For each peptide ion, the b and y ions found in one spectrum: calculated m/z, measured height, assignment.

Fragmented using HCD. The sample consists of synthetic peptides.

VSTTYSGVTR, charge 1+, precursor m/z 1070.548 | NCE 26
175.1190	100	y1
276.1666	19	y2
432.2565	18	y4
519.2885	12	y5
682.3519	26	y6
696.3199	24	b7
795.3883	26	b8

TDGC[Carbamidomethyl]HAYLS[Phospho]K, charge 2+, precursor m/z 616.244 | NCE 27
147.1128	28	y1
217.0819	66	b2
274.1034	23	b3
314.1112	15	y2
434.1340	21	b4
508.2070	26	y8^2
543.1915	19	b9^2
571.1929	38	b5
590.2585	14	y4
642.2300	74	b6
661.2957	9	y5
798.3546	7	y6
805.2933	100	b7
1015.4067	8	y8

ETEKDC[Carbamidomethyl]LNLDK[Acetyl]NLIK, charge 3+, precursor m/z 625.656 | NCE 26
147.1128	27	y1
231.0975	5	b2
260.1969	12	y2
329.2183	2	y5^2
373.2809	5	y3
382.1500	1	b6^2
386.7318	5	y6^2
443.2738	19	y7^2
487.3239	14	y4
495.7135	4	b8^2
500.2953	5	y8^2
552.2555	3	b9^2
657.4294	53	y5
758.4136	7	y12^2
763.2927	13	b6
772.4564	100	y6
808.3853	4	b13^2
822.9349	21	y13^2
873.4587	9	y14^2
876.3768	9	b7
885.5404	60	y7
990.4197	11	b8
999.5833	37	y8
1218.5306	2	b10

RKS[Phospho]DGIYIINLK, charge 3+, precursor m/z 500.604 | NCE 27
147.1128	9	y1
244.1656	1	y4^2
260.1969	6	y2
284.1180	8	b4^2
285.2033	5	b2
300.7076	4	y5^2
312.6287	4	b5^2
369.1707	14	b6^2
374.2398	15	y3
382.2393	20	y6^2
450.7024	9	b7^2
487.3239	61	y4
507.2444	9	b8^2
563.7864	3	b9^2
567.2286	4	b4
600.4079	57	y5
620.8079	5	b10^2
624.2501	12	b5
677.3500	3	b11^2
737.3342	20	b6
763.4713	100	y6
876.5553	3	y7
900.3975	8	b7
933.5768	4	y8
1013.4816	2	b8